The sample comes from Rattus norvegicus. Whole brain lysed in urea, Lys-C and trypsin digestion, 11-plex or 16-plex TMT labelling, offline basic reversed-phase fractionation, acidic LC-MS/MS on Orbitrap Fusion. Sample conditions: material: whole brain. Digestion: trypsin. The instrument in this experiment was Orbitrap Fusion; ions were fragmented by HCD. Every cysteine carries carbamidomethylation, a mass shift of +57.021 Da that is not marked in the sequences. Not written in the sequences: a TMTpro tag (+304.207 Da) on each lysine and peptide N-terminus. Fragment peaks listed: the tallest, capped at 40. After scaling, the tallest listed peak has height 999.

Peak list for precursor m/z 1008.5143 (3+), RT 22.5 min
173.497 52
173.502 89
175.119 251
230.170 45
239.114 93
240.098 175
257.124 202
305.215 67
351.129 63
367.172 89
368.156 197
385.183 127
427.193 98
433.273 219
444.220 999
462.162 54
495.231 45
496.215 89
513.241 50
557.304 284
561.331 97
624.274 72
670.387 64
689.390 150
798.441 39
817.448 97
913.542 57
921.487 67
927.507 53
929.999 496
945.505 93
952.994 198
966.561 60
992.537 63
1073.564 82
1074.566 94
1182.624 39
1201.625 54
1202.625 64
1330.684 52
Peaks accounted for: 175.119 (y1), 444.220 (y4), 557.304 (y5), 670.387 (y6), 798.441 (y7), 1182.624 (y10), 433.273 (b1), 561.331 (b2), 689.390 (b3), 817.448 (b4), 945.505 (b5), 1073.564 (b6), 1201.625 (b7), 427.193 (y4-NH3), 257.124 (internal-QQ), 385.183 (internal-QQQ), 513.241 (internal-QQQQ), 305.215 (cleaved tag), 1074.566 (b6 13C), 1202.625 (b7 13C)
Call: QQQQQQQQQQQQQQQQILPGDR
Confidence: 0.99
PTMs: only the fixed ones; Precursor mass error: -1.4 ppm; Neutral mass: 3022.521 Da; Residues the ladder does not order: P19-D21